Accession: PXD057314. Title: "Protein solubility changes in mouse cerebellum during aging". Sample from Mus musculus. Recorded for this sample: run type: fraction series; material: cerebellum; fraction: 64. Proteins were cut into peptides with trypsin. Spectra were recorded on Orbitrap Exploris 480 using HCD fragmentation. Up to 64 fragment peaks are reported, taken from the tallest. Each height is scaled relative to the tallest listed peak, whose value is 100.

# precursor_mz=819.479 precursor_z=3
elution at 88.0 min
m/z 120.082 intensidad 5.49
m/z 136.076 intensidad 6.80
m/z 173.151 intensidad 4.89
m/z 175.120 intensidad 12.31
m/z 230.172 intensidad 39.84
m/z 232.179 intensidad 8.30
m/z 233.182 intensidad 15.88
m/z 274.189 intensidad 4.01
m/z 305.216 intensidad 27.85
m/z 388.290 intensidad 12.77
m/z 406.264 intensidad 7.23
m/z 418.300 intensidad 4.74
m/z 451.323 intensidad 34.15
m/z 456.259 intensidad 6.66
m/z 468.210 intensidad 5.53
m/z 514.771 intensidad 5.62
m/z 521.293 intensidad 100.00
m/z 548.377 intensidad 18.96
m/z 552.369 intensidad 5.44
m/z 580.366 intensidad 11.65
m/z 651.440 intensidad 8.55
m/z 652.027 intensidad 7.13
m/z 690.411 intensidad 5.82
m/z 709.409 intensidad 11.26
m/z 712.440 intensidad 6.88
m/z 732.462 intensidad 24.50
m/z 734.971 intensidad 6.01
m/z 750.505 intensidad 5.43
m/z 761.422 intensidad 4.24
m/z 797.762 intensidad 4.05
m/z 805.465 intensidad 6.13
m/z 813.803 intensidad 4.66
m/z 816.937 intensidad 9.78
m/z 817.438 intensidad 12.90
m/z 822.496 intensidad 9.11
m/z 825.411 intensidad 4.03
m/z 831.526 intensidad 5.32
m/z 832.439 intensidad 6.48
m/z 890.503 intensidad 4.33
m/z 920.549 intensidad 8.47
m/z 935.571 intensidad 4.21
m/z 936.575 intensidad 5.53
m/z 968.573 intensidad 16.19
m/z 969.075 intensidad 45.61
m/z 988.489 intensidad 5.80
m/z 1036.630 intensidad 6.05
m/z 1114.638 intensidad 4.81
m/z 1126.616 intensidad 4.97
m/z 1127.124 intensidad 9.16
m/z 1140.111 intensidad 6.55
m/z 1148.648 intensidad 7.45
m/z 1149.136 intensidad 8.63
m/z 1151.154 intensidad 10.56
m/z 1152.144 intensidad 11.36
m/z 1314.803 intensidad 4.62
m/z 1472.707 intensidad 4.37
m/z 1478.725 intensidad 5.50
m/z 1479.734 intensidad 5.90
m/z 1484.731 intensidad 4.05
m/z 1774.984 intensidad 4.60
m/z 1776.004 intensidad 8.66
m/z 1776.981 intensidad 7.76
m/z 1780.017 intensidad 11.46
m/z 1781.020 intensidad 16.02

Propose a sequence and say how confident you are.
[TMTpro]-TDPPSADK[TMTpro]TLLEEK[TMTpro]
Posterior probability: 99%

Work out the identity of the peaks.
* 451.323 = y1
* 580.366 = y2
* 709.409 = y3
* 822.496 = y4
* 935.571 = y5
* 1036.630 = y6
* 734.971 = y7++
* 968.573 = y12++
* 406.264 = b1
* 521.293 = b2
* 988.489 = b7
* 761.422 = b9++
* 805.465 = y4-NH3
* 813.803 = prec-NH3+++
* 468.210 = PPSAD internal
* 305.216 = intact tag

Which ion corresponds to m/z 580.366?
The identity of the m/z 580.366 peak is y2: the last 2 residues (EK), charge 1+.